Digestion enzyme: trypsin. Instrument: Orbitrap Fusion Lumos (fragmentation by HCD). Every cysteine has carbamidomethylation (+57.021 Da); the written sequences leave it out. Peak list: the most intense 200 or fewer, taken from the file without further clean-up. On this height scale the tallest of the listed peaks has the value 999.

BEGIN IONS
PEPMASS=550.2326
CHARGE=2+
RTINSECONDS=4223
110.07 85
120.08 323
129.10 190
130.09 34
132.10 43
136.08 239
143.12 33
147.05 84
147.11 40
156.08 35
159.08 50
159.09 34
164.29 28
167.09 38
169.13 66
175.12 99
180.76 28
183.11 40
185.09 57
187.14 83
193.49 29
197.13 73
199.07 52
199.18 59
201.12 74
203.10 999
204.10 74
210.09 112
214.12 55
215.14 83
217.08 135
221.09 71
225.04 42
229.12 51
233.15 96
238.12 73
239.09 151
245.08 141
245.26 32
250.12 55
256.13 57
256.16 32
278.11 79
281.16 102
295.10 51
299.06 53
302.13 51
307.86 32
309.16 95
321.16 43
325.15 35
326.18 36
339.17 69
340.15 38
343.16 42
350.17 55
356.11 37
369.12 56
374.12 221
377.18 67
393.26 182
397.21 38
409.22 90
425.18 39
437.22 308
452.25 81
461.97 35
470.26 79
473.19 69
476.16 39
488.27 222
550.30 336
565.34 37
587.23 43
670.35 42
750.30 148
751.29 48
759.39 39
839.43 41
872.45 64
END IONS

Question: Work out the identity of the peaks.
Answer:
y2 203.10
y3 350.17
b2 245.08
b3 374.12
b4 473.19
b5 587.23
b6 750.30
y2-18 185.09
b3-18 356.11
a2 217.08
int EVN-18 325.15
int EVN 343.16
int VNY 377.18
int NYF 425.18
Imm-F 120.08
Imm-Y 136.08
y2 M+1 204.10

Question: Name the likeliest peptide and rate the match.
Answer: DEEVNYFPS
Confidence: high
Also possible: none

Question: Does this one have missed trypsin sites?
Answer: None.

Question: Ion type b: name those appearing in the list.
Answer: b2, b3, b4, b5 and b6.

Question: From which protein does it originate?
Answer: Catalase-2 (CAT2, P25819), residues 387 to 395; the same sequence is also encoded elsewhere (other genes: 5).